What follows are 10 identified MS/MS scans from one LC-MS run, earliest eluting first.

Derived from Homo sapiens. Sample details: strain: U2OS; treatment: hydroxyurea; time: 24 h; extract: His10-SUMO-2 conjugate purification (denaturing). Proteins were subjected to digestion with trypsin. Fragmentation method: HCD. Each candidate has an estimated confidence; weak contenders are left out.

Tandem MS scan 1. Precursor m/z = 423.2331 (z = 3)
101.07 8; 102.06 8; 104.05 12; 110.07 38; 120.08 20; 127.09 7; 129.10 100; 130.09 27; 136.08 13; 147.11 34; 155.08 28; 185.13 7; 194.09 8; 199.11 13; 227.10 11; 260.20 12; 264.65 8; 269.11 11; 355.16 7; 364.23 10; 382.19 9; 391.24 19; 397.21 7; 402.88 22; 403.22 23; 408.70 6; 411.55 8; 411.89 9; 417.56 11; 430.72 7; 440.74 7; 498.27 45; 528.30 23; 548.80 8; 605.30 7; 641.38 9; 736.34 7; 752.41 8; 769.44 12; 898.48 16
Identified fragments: y1 +K (147.11), y2 +L (260.20), y3 +M (391.24), y4 +H (528.30), y4++ (264.65), y5 +L (641.38), y6 +Q (769.44), y7 +E (898.48), y8++ +P (498.27), y9++ +T (548.80), y1-H2O (129.10), y1-NH3 (130.09), y6-NH3 (752.41), y7-H2O++ (440.74), b7-NH3++ (430.72), p-NH3+++ (417.56), internal TP (199.11), internal PE (227.10), internal HM (269.11), internal PEQ (355.16), internal LHM (382.19), internal PEQLH (605.30), internal PEQLHM (736.34), Imm-Q (101.07), Imm-E (102.06), Imm-M (104.05), Imm-H (110.07)
Leading candidate: (carb)-KTPEQLHMLK (confidence 0.99)
Bond coverage: 9 of 9 | From protein: Zinc fingers and homeoboxes protein 1 (ZHX1, Q9UKY1) | Neutral mass: 1266.677 Da

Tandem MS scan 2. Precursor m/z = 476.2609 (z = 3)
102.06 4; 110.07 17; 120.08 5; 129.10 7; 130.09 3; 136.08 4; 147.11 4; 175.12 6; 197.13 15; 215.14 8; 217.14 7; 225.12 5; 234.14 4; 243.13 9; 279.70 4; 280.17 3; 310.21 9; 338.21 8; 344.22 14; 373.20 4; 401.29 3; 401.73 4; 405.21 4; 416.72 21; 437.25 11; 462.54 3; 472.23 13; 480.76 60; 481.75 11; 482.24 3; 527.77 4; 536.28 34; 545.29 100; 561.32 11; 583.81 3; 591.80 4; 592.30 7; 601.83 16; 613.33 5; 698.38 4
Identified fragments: y1 +K (147.11), y4++ +VRR (279.70), y5++ +E (344.22), y6++ +D (401.73), y7++ +A (437.25), y8++ +S (480.76), y9++ +E (545.29), y10++ +I (601.83), b2 +(pyro)-QL (225.12), b3 +I (338.21), y1-H2O (129.10), y1-NH3 (130.09), a2 (197.13), a3 (310.21), internal IE-CO (215.14), internal IE (243.13), Imm-E (102.06)
Leading candidate: (pyro)-QLIESADEVRRK (confidence 0.99)
Bond coverage: 8 of 11 | From protein: Transcription initiation factor TFIID subunit 1 (TAF1, P21675) | Neutral mass: 1425.761 Da

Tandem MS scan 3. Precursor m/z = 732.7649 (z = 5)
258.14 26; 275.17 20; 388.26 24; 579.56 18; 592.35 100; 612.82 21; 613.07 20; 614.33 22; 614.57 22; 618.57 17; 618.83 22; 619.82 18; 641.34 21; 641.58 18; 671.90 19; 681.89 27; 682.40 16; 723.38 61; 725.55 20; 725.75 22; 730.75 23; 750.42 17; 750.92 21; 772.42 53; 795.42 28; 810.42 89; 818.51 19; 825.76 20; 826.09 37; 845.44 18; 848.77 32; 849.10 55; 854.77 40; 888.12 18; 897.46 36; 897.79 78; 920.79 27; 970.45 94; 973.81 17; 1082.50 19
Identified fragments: y2 +QK (275.17), y3 +I (388.26), y5 +GF (592.35), y6 +M (723.38), y7 +S (810.42), y8 +C(cam) (970.45), b11++ (681.89), b12++ +H (750.42), b19+++ (772.42), b20+++ +C(cam) (825.76), b21+++ +S (854.77), b22+++ +Q (897.46), y2-NH3 (258.14), b12++ 13C (750.92), b20+++ 13C (826.09), b22+++ 13C (897.79)
Leading candidate: SSYHLRRHVLIHTGERPFQC(cam)SQC(cam)SMGFIQK (confidence 0.90)
Bond coverage: 11 of 29 | From protein: Zinc finger protein 281 (ZNF281, Q9Y2X9) | Neutral mass: 3658.788 Da

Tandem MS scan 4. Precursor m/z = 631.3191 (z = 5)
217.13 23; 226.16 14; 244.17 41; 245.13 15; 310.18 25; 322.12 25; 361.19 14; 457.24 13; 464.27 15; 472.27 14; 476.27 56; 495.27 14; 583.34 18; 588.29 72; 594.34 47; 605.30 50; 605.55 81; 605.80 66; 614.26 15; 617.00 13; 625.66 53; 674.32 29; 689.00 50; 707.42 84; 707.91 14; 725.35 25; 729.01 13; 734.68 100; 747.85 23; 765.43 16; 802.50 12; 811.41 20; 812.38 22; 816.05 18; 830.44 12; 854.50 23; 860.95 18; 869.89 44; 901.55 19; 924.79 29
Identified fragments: y2 +PK (244.17), y4 +NH (495.27), y5 +V (594.34), y6 +I (707.42), y8++ +PF (476.27), y12++ (707.91), y12+++ (472.27), y13++ +D (765.43), b12++ (674.32), b13++ +F (747.85), b14++ +E (812.38), b15++ +D (869.89), b18+++ +GLR (689.00), b19+++ +H (734.68), b21+++ +PF (816.05), b24+++ +IVN (924.79), y2-H2O (226.16), internal PF-CO (217.13), internal PF (245.13), internal IVNH (464.27)
Leading candidate: AIC(cam)C(cam)RVTRDGSAFEDGLRHPFIVNHPK (confidence 0.90)
Bond coverage: 11 of 26 | From protein: Double-stranded RNA-specific adenosine deaminase (ADAR, P55265) | Neutral mass: 3151.559 Da

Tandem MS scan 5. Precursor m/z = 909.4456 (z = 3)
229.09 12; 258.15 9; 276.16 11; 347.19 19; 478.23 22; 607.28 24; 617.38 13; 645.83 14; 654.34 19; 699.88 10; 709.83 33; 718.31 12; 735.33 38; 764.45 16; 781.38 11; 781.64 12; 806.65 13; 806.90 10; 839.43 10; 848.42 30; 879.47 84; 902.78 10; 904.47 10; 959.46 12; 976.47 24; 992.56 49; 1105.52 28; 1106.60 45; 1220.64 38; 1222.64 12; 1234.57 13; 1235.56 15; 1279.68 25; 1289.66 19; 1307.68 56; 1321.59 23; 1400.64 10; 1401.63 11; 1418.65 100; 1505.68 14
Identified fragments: y2 +EK (276.16), y3 +A (347.19), y4 +M (478.23), y5 +E (607.28), y6 +Q (735.33), y7 +I (848.42), y8 +Q (976.47), y9 +E (1105.52), y10 +E (1234.57), y11 +S (1321.59), y12 +P (1418.65), y12++ (709.83), y13 +S (1505.68), b5 (617.38), b6 +F (764.45), b7 +D (879.47), b8 +I (992.56), b9 +N (1106.60), b10 +N (1220.64), b11 +S (1307.68), b11++ (654.34), y2-H2O (258.15), y6-NH3 (718.31), y8-NH3 (959.46), y12-H2O (1400.64), y12-NH3 (1401.63), b11-H2O (1289.66), b11-NH3++ (645.83), a11 (1279.68), internal NN (229.09)
Leading candidate: ILRAYFDINNSPSEEQIQEMAEK isolated at M+1 (confidence 0.90)
Bond coverage: 17 of 22 | From protein: Zinc finger homeobox protein 4 (ZFHX4, Q86UP3) | Neutral mass: 2725.315 Da (M+1 peak)

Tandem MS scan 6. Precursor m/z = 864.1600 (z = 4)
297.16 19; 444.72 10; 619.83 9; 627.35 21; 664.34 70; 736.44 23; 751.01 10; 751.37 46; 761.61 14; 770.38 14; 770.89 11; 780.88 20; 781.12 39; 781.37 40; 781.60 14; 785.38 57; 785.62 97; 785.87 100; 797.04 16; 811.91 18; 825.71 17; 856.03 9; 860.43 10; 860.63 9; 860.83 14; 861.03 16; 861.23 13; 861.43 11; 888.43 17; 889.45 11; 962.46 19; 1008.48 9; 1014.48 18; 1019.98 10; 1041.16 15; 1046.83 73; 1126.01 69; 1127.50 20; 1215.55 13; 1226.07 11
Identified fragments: y6 (664.34), y8 +HS (888.43), y8++ (444.72), y14++ (811.91), y16++ +WD (962.46), y17++ +D (1019.98), y19++ +PD (1126.01), y19+++ (751.01), y21++ +SL (1226.07), y27+++ (1014.48), y28+++ +P (1046.83), y28++++ (785.38), b3-H2O (297.16), y28++++ 13C (785.62), y28++++ 13C2 (785.87)
Leading candidate: VSQPPGTTSFSLPDDWDNRTSYLHSPFSTGR isolated at M+1 (confidence 0.90)
Bond coverage: 9 of 30 | From protein: Lysine-specific demethylase 5B (KDM5B, Q9UGL1) | Neutral mass: 3452.611 Da (M+1 peak)

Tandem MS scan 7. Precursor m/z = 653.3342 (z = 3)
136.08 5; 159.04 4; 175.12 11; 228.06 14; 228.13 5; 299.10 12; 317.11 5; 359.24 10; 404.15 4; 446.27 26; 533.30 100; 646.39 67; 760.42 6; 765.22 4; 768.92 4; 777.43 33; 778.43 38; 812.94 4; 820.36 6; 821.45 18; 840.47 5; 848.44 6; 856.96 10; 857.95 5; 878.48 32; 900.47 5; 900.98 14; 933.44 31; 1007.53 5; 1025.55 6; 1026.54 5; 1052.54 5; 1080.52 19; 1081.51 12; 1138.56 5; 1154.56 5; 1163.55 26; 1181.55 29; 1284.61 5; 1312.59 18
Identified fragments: y1 +R (175.12), y3 +LA (359.24), y4 +S (446.27), y5 +S (533.30), y6 +L (646.39), y7 +M (777.43), y8 +T (878.48), y9 +F (1025.55), y14++ (821.45), y15++ +A (856.96), y16++ +S (900.47), b1 +(carb)-D (159.04), b3 +SA (317.11), b4 +S (404.15), b7 +PRY (820.36), b8 +I (933.44), b9 +F (1080.52), b10 +T (1181.55), b11 +M (1312.59), y9-H2O (1007.53), y13-H2O++ (768.92), y14-NH3++ (812.94), y15-NH3++ (848.44), b2-H2O (228.06), b3-H2O (299.10), b10-H2O (1163.55), a11 (1284.61), internal PRYIFT (778.43), Imm-Y (136.08)
Leading candidate: (carb)-DSASPRYIFTMLSSLAR (confidence 0.99)
Bond coverage: 13 of 16 | From protein: DNA topoisomerase 2-alpha (TOP2A, P11388) | Neutral mass: 1956.981 Da

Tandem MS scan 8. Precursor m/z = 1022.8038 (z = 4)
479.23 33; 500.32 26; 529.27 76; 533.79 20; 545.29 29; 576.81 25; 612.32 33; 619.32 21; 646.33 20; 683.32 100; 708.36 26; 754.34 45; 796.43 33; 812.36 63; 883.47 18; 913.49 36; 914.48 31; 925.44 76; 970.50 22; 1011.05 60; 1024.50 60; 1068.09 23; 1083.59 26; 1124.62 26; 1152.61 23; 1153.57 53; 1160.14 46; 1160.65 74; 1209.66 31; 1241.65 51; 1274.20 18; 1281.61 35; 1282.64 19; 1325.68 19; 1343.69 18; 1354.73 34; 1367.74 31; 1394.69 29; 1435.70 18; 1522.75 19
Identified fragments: y4 (500.32), y18++ (1011.05), y20++ +NL (1124.62), y21++ +A (1160.14), y22++ +V (1209.66), y25++ +STQ (1367.74), b4 (529.27), b7 +PGL (796.43), b8 +S (883.47), b9 +S (970.50), b10 +L (1083.59), b12 +SA (1241.65), b13 +L (1354.73), b10-NH3++ (533.79), b11-H2O (1152.61), b11-NH3 (1153.57), b11-H2O++ (576.81), b12-H2O++ (612.32), y21++ 13C (1160.65)
Leading candidate: (carb)-RLTDPGLSSLSALSTQVANLPNTVQHMLLSDALTPQKK (confidence 0.90)
Bond coverage: 12 of 37 | From protein: Transcription factor 20 (TCF20, Q9UGU0) | Neutral mass: 4087.186 Da

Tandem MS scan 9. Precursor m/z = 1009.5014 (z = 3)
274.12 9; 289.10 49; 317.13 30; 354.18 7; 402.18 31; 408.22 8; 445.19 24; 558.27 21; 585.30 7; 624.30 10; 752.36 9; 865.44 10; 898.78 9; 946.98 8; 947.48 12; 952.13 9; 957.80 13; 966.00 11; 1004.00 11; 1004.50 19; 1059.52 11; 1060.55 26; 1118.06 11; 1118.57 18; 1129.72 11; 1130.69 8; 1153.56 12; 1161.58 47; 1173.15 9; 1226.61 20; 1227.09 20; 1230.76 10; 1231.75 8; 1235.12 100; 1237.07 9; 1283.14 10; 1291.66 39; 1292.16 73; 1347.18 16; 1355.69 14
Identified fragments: y3 +NFK (408.22), y5 +SE (624.30), y6 +Q (752.36), y7 +L (865.44), y9 +GH (1059.52), y16++ (946.98), y17++ +N (1004.00), y18++ +L (1060.55), y19++ +D (1118.06), y20++ +S (1161.58), y21++ +F (1235.12), y22++ +I (1291.66), y23++ +Q (1355.69), b2 +(carb)-LC(cam) (317.13), b3 +Q (445.19), b4 +I (558.27), y22-NH3++ (1283.14), y23-NH3++ (1347.18), internal C(cam)Q (289.10), internal C(cam)QI (402.18), y16++ 13C (947.48), y17++ 13C (1004.50), y19++ 13C (1118.57), y22++ 13C (1292.16)
Leading candidate: (carb)-LC(cam)QIFSDLNATYRTIQGHLQSENFK (confidence 0.99)
Bond coverage: 13 of 24 | From protein: U2 snRNP-associated SURP motif-containing protein (U2SURP, O15042) | Neutral mass: 3025.482 Da

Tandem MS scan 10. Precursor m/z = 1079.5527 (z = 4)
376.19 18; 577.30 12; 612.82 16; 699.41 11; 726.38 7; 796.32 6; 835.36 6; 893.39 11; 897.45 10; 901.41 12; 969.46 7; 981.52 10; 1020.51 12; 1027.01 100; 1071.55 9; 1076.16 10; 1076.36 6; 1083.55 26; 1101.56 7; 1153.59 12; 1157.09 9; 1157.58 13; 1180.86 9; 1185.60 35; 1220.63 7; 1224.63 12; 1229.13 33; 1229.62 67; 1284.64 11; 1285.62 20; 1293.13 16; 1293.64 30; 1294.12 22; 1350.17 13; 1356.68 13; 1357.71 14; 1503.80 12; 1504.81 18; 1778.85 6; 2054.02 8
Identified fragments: y12 (1503.80), y16++ (1027.01), y17++ +L (1083.55), y18++ +F (1157.09), y19++ +G (1185.60), y20++ +S (1229.13), y21++ +Q (1293.13), b3 +DLF (376.19), b6 +PLL (699.41), b9 +EC(cam)L (1101.56), y15-H2O++ (969.46), y21-NH3++ (1284.64), b12-H2O (1356.68), internal PLLEC(cam)L (726.38), y12 13C (1504.81)
Leading candidate: DLFPLLEC(cam)LSSVATALQSGFLPYC(cam)EPVYQRC(cam)VNLVQK (confidence 0.90)
Bond coverage: 10 of 36 | From protein: Transportin-1 (TNPO1, Q92973) | Neutral mass: 4314.182 Da